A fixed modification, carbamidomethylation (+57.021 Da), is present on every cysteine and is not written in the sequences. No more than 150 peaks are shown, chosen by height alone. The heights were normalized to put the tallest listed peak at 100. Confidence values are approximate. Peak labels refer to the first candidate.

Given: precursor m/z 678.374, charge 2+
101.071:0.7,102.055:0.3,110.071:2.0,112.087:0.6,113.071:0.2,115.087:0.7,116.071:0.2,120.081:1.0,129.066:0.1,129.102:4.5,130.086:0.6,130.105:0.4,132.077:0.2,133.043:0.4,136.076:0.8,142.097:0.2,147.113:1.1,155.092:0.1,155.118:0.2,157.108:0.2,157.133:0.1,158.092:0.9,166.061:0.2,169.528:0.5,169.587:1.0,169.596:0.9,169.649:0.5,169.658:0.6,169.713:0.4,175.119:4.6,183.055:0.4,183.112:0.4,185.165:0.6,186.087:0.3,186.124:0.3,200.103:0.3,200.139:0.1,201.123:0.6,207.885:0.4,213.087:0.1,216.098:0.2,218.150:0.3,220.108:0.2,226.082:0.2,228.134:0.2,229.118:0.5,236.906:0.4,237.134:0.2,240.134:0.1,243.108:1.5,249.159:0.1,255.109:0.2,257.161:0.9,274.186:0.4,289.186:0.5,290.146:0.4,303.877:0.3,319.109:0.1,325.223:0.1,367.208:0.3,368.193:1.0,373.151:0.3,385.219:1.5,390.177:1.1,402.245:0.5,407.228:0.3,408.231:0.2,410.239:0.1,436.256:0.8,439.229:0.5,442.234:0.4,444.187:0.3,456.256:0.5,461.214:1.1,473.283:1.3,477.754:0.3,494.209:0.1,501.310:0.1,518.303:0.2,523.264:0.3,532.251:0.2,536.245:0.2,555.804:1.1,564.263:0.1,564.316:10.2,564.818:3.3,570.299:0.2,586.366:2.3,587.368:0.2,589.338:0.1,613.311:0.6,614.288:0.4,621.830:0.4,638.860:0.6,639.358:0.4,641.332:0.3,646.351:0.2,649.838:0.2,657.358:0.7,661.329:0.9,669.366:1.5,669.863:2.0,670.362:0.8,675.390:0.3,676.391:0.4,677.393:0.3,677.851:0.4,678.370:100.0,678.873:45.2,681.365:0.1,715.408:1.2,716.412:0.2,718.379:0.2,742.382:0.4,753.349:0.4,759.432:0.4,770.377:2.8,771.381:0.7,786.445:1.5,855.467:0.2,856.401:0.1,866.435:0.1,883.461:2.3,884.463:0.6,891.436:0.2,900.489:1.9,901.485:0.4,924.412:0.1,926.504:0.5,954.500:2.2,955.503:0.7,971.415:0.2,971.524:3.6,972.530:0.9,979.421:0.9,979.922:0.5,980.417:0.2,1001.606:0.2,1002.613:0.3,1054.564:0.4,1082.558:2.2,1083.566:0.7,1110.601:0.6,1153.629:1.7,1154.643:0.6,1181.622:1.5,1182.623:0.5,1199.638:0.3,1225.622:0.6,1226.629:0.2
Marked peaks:
175.119,y1
274.186,y2
402.245,y3
473.283,y4
586.366,y5
715.408,y6
786.445,y7
900.489,y8
971.524,y9
564.316,y10²⁺
621.830,y11²⁺
229.118,b2
385.219,b3
456.256,b4
570.299,b5
641.332,b6
770.377,b7
883.461,b8
442.234,b8²⁺
954.500,b9
477.754,b9²⁺
1082.558,b10
1181.622,b11
157.108,y1-H2O
158.092,y1-NH3
257.161,y2-NH3
1110.601,y10-NH3
555.804,y10-NH3²⁺
1225.622,y11-NH3
613.311,y11-NH3²⁺
367.208,b3-H2O
368.193,b3-NH3
439.229,b4-NH3
753.349,b7-NH3
866.435,b8-NH3
201.123,a2
742.382,a7
855.467,a8
926.504,a9
1054.564,a10
1153.629,a11
669.366,prec-H2O²⁺
669.863,prec-NH3²⁺
678.370,prec²⁺
186.087,int AN
200.103,int AQ
200.139,int QV-CO
228.134,int QV
101.071,immonium Q
102.055,immonium E
112.087,immonium R-NH3
564.818,y10²⁺+i
587.368,y5+i
670.362,prec-NH3²⁺+i
678.873,prec²⁺+i
716.412,y6+i
771.381,b7+i
884.463,b8+i
901.485,y8+i
955.503,b9+i
972.530,y9+i
1083.566,b10+i
1182.623,b11+i
1226.629,y11-NH3+i
Shortlist:
1) LDRANAEIAQVR (confidence 99%)
Elemental formula: C56H98N20O19
Calculated monoisotopic mass: 1354.7317 Da
Matched intensity: 85%
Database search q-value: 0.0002
Protein match: Transforming acidic coiled-coil-containing protein 2 (TACC2, O95359)
Residues: 2885-2896
Species: Homo sapiens

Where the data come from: Material from Homo sapiens was analysed. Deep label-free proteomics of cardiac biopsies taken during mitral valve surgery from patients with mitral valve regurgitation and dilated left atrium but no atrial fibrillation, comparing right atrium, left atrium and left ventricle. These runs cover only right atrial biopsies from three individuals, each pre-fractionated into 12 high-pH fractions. Sample details: material: right atrium biopsy; clinical group: mitral valve regurgitation; fraction: 11. The sample was digested using trypsin. Data were collected with HCD fragmentation on Q Exactive.